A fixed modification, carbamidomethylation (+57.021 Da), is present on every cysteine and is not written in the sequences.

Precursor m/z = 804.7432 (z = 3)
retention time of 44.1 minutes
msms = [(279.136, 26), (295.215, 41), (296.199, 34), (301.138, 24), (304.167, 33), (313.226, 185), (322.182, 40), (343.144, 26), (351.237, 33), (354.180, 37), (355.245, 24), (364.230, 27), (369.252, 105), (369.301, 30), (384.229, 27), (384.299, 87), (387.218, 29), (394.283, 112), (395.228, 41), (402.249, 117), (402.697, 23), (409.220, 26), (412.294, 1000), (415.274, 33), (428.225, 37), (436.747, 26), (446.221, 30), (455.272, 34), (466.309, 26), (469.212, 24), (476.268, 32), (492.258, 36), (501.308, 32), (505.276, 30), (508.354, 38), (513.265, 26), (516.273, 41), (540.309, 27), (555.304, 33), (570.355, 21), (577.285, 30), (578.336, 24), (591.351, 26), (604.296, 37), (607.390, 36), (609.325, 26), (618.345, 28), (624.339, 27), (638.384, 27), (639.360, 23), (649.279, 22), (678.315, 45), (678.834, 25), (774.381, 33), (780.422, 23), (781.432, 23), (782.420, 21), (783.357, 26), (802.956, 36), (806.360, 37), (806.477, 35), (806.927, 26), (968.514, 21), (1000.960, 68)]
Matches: {"AIKVPEGFDYDLYNRNDINR": "low, 60%"}
Observed mass: 2411.208 Da
Fragment assignments: 402.249: y3, 1000.960: y16^2, 313.226: b3, 412.294: b4, 295.215: b3-H2O, 296.199: b3-NH3, 394.283: b4-H2O, 384.299: a4

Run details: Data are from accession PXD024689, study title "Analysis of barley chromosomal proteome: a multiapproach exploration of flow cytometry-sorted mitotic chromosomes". Biological source: Hordeum vulgare. Recorded for this sample: strain: Morex. The proteins were cleaved with trypsin. The instrument used was maXis.